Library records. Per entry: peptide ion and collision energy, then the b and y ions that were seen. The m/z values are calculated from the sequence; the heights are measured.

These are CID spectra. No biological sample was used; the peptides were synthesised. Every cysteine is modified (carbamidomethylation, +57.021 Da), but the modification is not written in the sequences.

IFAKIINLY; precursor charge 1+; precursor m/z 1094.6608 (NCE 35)
- (332.197 1) b3
- (409.208 1) y3
- (460.292 9) b4
- (522.292 1) y4
- (573.376 26) b5
- (635.376 1) y5
- (686.460 34) b6
- (763.471 6) y6
- (800.503 22) b7
- (834.508 7) y7
- (913.587 100) b8
- (981.577 1) y8

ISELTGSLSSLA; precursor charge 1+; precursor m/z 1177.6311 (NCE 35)
- (330.166 1) b3
- (377.203 1) y4
- (443.250 1) b4
- (490.287 1) y5
- (544.298 1) b5
- (577.319 2) y6
- (601.319 3) b6
- (634.341 7) y7
- (688.351 11) b7
- (735.388 8) y8
- (801.435 23) b8
- (848.472 7) y9
- (888.467 17) b9
- (975.499 26) b10
- (977.515 4) y10
- (1064.547 1) y11
- (1088.583 100) b11

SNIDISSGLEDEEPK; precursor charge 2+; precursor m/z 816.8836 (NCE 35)
- (244.166 4) y2
- (315.166 4) b3
- (373.208 4) y3
- (430.193 14) b4
- (430.206 14) y7^2
- (502.233 4) y9^2
- (502.251 4) y4
- (543.277 25) b5
- (545.749 1) y10^2
- (602.291 2) y11^2
- (617.278 13) y5
- (630.309 10) b6
- (659.804 1) y12^2
- (716.346 11) y13^2
- (717.341 8) b7
- (746.320 20) y6
- (773.368 1) y14^2
- (774.363 4) b8
- (859.404 9) y7
- (887.447 8) b9
- (916.426 32) y8
- (1003.458 35) y9
- (1016.490 7) b10
- (1090.490 100) y10
- (1131.516 4) b11
- (1203.574 16) y11
- (1260.559 8) b12
- (1318.601 22) y12
- (1389.602 16) b13
- (1431.685 3) y13
- (1486.654 1) b14

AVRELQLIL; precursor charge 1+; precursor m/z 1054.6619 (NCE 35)
- (327.214 7) b3
- (456.257 17) b4
- (486.329 1) y4
- (569.341 9) b5
- (599.413 1) y5
- (697.399 34) b6
- (810.483 45) b7
- (884.556 10) y7
- (923.567 100) b8
- (983.625 5) y8

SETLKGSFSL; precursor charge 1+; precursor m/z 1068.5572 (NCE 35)
- (318.130 8) b3
- (431.214 17) b4
- (453.234 1) y4
- (510.256 1) y5
- (559.309 15) b5
- (616.330 31) b6
- (638.351 68) y6
- (703.362 40) b7
- (751.435 24) y7
- (850.430 100) b8
- (852.483 48) y8
- (937.463 64) b9
- (981.525 1) y9

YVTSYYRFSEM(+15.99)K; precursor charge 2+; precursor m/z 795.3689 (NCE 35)
- (263.139 12) b2
- (294.148 27) y2
- (364.187 9) b3
- (407.200 2) y6^2
- (423.191 3) y3
- (451.219 2) b4
- (467.227 1) b7^2
- (488.731 1) y7^2
- (510.223 7) y4
- (540.761 1) b8^2
- (613.779 16) y9^2
- (614.282 16) b5
- (648.798 1) b10^2
- (657.291 12) y5
- (664.303 100) y10^2
- (713.837 11) y11^2
- (722.316 6) b11^2
- (777.345 23) b6
- (813.392 14) y6
- (933.446 22) b7
- (976.456 42) y7
- (1080.515 18) b8
- (1139.519 20) y8
- (1167.547 20) b9
- (1226.551 21) y9
- (1296.589 84) b10
- (1327.599 40) y10
- (1426.667 1) y11
- (1443.625 18) b11

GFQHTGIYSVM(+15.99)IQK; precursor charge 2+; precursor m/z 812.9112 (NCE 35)
- (275.171 4) y2
- (333.156 3) b3
- (371.188 1) b7^2
- (388.255 10) y3
- (470.215 22) b4
- (496.235 1) b9^2
- (499.273 2) y8^2
- (535.291 20) y4
- (571.262 48) b5
- (578.308 3) y10^2
- (619.287 5) b11^2
- (628.284 11) b6
- (634.359 11) y5
- (646.837 45) y11^2
- (675.829 6) b12^2
- (710.866 12) y12^2
- (721.391 34) y6
- (739.858 7) b13^2
- (741.368 52) b7
- (784.401 5) y13^2
- (884.455 70) y7
- (904.431 26) b8
- (991.463 22) b9
- (997.539 22) y8
- (1054.560 100) y9
- (1090.532 22) b10
- (1155.608 74) y10
- (1237.567 16) b11
- (1292.667 27) y11
- (1350.651 26) b12
- (1420.725 2) y12
- (1478.710 9) b13

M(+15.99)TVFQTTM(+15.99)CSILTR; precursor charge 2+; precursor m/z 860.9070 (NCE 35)
- (249.090 13) b2
- (276.167 17) y2
- (348.159 27) b3
- (389.251 46) y3
- (448.720 1) y7^2
- (495.227 19) b4
- (499.244 2) y8^2
- (502.335 21) y4
- (589.367 23) y5
- (613.797 6) y10^2
- (623.286 19) b5
- (687.331 16) y11^2
- (724.333 11) b6
- (736.865 20) y12^2
- (749.397 28) y6
- (787.389 14) y13^2
- (825.381 19) b7
- (896.433 27) y7
- (972.417 14) b8
- (997.481 64) y8
- (1098.528 94) y9
- (1132.447 3) b9
- (1219.479 5) b10
- (1226.587 73) y10
- (1332.563 28) b11
- (1373.655 100) y11
- (1445.647 30) b12
- (1472.724 10) y12
- (1546.695 12) b13
- (1573.771 6) y13

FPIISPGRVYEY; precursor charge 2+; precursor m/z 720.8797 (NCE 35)
- (245.128 8) b2
- (311.124 1) y2
- (358.213 17) b3
- (434.756 1) b8^2
- (442.219 2) y7^2
- (471.297 19) b4
- (474.187 2) y3
- (484.290 1) b9^2
- (485.735 2) y8^2
- (542.277 1) y9^2
- (558.329 13) b5
- (565.821 4) b10^2
- (598.819 2) y10^2
- (630.343 37) b11^2
- (647.346 25) y11^2
- (655.381 1) b6
- (729.357 1) y5
- (786.378 4) y6
- (868.504 3) b8
- (883.431 71) y7
- (967.572 5) b9
- (970.463 100) y8
- (1083.547 46) y9
- (1130.636 8) b10
- (1196.631 18) y10
- (1259.678 3) b11
- (1293.684 1) y11

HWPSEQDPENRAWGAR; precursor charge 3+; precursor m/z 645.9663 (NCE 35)
- (245.132 1) y4^2
- (246.156 1) y2
- (303.178 1) y3
- (319.140 1) b5^2
- (324.146 14) b2
- (383.169 1) b6^2
- (415.723 3) y7^2
- (440.683 1) b7^2
- (480.244 1) y8^2
- (489.209 2) b8^2
- (489.257 2) y4
- (508.230 1) b4
- (528.770 50) y9^2
- (560.294 4) y5
- (586.284 8) y10^2
- (610.752 6) b10^2
- (637.273 21) b5
- (688.803 1) b11^2
- (716.395 1) y6
- (724.321 1) b12^2
- (758.350 3) y13^2
- (765.331 1) b6
- (806.877 100) y14^2
- (817.361 1) b13^2
- (830.438 1) y7
- (845.871 1) b14^2
- (880.358 15) b7
- (881.390 6) b15^2
- (899.916 14) y15^2
- (959.481 1) y8
- (977.411 1) b8
- (1056.533 2) y9
- (1106.454 1) b9

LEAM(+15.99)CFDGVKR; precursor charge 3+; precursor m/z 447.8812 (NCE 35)
- (152.111 1) y2^2
- (175.119 1) y1
- (230.156 5) y4^2
- (243.134 20) b2
- (287.669 1) y5^2
- (303.214 2) y2
- (314.171 1) b3
- (361.203 1) y6^2
- (402.282 1) y3
- (441.219 6) y7^2
- (459.304 3) y4
- (461.206 1) b4
- (514.736 9) y8^2
- (550.255 100) y9^2
- (574.331 2) y5
- (584.262 1) b10^2
- (614.776 19) y10^2
- (621.237 1) b5
- (721.399 1) y6
- (768.305 1) b6
- (881.430 1) y7
- (883.332 2) b7
- (940.354 1) b8
- (1039.422 1) b9

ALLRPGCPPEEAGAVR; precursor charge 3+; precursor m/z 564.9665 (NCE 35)
- (173.116 1) y3^2
- (175.119 1) y1
- (185.128 3) b2
- (201.627 1) y4^2
- (237.145 1) y5^2
- (274.187 2) y2
- (276.187 1) b5^2
- (298.213 2) b3
- (345.224 2) y3
- (366.188 1) y7^2
- (384.713 22) b7^2
- (402.246 18) y4
- (433.239 11) b8^2
- (454.314 24) b4
- (463.241 100) y9^2
- (473.283 14) y5
- (481.766 7) b9^2
- (543.256 8) y10^2
- (546.287 30) b10^2
- (551.366 2) b5
- (602.326 16) y6
- (608.388 2) b6
- (610.808 10) b11^2
- (620.293 25) y12^2
- (646.327 21) b12^2
- (674.838 5) b13^2
- (698.344 16) y13^2
- (710.356 4) b14^2
- (731.368 6) y7
- (754.886 51) y14^2
- (759.890 3) b15^2
- (768.419 61) b7
- (811.428 1) y15^2
- (828.421 13) y8
- (865.471 1) b8
- (925.474 11) y9
- (962.524 1) b9
- (1085.504 1) y10
- (1091.567 1) b10
- (1220.609 1) b11

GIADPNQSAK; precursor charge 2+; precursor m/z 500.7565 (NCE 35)
- (147.113 1) y1
- (171.113 40) b2
- (218.150 7) y2
- (242.150 21) b3
- (274.145 4) y5^2
- (305.182 11) y3
- (322.672 20) y6^2
- (357.177 27) b4
- (380.185 6) y7^2
- (415.704 64) y8^2
- (433.241 7) y4
- (454.230 11) b5
- (472.246 12) y9^2
- (547.283 17) y5
- (644.336 78) y6
- (696.331 10) b7
- (759.363 88) y7
- (783.363 4) b8
- (830.400 100) y8
- (854.400 11) b9